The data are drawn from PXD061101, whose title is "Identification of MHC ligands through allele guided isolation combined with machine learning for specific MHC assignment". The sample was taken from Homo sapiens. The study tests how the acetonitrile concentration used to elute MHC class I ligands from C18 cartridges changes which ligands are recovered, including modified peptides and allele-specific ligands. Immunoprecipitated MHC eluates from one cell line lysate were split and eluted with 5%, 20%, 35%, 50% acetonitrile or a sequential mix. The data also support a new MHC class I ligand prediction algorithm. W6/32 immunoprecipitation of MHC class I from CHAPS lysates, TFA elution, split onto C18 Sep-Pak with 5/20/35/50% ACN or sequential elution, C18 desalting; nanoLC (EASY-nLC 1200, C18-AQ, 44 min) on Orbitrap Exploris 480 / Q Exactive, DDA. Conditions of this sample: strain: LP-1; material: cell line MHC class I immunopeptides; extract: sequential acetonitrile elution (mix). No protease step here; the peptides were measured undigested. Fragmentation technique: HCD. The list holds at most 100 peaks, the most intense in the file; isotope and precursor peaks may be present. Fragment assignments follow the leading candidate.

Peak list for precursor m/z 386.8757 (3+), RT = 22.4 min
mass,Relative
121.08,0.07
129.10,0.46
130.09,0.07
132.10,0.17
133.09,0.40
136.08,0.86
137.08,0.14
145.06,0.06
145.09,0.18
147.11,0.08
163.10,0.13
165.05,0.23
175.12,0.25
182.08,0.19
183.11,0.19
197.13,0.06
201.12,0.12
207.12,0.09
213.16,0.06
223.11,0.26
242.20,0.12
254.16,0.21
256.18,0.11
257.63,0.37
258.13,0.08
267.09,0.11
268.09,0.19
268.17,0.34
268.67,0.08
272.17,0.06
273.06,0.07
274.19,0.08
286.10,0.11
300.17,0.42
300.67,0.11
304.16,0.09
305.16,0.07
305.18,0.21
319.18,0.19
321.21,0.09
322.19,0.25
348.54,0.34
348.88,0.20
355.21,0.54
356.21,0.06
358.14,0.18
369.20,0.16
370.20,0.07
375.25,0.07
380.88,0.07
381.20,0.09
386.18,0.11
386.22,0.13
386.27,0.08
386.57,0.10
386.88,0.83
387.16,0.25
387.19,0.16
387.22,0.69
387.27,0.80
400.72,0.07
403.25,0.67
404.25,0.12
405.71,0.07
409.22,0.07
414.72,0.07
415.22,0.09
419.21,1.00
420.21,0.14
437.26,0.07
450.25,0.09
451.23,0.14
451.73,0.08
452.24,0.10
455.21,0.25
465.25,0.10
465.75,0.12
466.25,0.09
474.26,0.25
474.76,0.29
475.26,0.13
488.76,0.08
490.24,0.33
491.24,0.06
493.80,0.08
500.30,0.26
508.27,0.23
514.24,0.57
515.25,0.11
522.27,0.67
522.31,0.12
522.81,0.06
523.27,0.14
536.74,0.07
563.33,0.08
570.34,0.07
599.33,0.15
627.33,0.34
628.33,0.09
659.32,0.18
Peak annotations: 175.12 (y1), 256.18 (b2), 305.16 (y2-NH3), 319.18 (b5++), 322.19 (y2), 375.25 (a3), 381.20 (precursor-NH3+++), 386.88 (precursor+++), 387.22 (precursor+++ 13C), 403.25 (b3), 404.25 (b3 13C), 451.23 (y3), 500.30 (b4), 522.27 (y4), 523.27 (y4 13C), 659.32 (y5)
Proposed peptides:
  RVFPHAEFR - 99%
Modifications: none
Monoisotopic mass: 1157.6094 Da
Share of listed intensity explained: 24%
From protein: ATPase family AAA domain-containing protein 2 (ATAD2, Q6PL18)
Organism: Homo sapiens
Precursor neutral mass: 1157.605 Da
Order taken from the database: R1-V2